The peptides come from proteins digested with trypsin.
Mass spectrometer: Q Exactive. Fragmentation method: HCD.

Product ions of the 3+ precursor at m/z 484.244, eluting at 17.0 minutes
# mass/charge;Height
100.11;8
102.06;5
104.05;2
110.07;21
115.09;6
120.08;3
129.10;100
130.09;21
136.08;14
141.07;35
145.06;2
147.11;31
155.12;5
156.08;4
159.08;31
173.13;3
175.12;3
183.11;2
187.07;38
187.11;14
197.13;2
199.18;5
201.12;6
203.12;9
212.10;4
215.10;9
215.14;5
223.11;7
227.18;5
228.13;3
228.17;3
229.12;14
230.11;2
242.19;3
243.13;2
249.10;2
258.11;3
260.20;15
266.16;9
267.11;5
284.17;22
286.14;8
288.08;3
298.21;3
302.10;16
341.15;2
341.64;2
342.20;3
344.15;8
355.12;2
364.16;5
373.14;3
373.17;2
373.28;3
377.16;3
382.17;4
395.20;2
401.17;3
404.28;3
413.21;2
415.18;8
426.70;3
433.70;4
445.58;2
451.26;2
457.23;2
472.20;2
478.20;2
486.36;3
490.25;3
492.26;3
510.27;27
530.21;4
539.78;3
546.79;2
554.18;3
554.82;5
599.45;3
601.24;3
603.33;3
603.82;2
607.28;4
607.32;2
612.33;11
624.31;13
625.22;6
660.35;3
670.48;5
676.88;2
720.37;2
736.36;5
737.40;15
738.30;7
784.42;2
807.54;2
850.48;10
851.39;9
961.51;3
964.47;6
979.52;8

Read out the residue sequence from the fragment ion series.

The precursor has m/z 484.244 and charge 3+, which gives a neutral mass of 1449.710 Da.

Beginning at water plus a proton (19.018), read the y ions from the C-terminus:
y1 147.11: +128.09 = K
y2 284.17: +137.06 = H
y3 413.21: +129.04 = E
y4 510.27: +97.06 = P
y5 624.31: +114.04 = N
y6 737.40: +113.09 = L/I
y7 850.48: +113.08 = L/I
y8 979.52: +129.04 = E
How far from the last y ion to MH+? 471.20 = residues not identified by this step

With a proton (1.007) as the starting point, the b ladder from the N-terminus reads:
b(n) 187.07: +186.06 = possibly W, or A + D, or E + G
b(n) 258.11: +71.04 = A
b(n) 373.14: +115.03 = D
b(n) 472.20: +99.06 = V
b(n) 601.24: +129.04 = E

From these steps alone: [186.06 Da]ADVELLNPEHK. Each L may be isoleucine.

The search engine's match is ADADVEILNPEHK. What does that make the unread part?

186.06 = AD (calculated 186.064)
Peptide mass: 1449.710 Da (calculated).

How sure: firm, 99%
Fragment matches: 147.11 y1 +K; 284.17 y2 +H; 413.21 y3 +E; 510.27 y4 +P; 624.31 y5 +N; 737.40 y6 +L; 850.48 y7 +I; 979.52 y8 +E; 187.07 b2 +AD; 258.11 b3 +A; 373.14 b4 +D; 472.20 b5 +V; 601.24 b6 +E; 129.10 y1-H2O; 130.09 y1-NH3; 266.16 y2-H2O; 395.20 y3-H2O; 492.26 y4-H2O; 720.37 y6-NH3; 961.51 y8-H2O; 355.12 b4-H2O; 159.08 a2; 230.11 a3; 286.14 internal-ADV; 302.10 internal-DAD; 341.15 internal-NPE; 342.20 internal-VEI; 344.15 internal-DVE; 364.16 internal-PEH; 401.17 internal-DADV; 415.18 internal-ADVE; 457.23 internal-DVEI; 478.20 internal-NPEH; 102.06 Imm-E; 110.07 Imm-H